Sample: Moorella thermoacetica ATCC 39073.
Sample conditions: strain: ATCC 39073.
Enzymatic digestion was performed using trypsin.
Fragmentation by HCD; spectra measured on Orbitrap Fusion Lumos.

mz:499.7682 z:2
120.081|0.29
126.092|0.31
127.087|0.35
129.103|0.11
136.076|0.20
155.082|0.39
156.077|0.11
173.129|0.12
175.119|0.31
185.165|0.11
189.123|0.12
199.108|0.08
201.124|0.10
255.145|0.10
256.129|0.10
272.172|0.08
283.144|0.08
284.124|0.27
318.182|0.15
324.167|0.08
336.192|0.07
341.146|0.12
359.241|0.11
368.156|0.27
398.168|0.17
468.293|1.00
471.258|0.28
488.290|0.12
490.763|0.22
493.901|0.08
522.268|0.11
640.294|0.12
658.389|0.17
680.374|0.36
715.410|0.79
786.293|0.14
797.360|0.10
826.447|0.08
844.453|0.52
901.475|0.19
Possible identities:
1. PEGAREIAR	moderate, 80%
Ions assigned: 175.119 y1; 199.108 a2; 256.129 a3; 284.124 b3; 359.241 y3; 471.258 y4-NH3; 488.290 y4; 490.763 parent-H2O(2+); 640.294 b6; 715.410 y6; 901.475 y8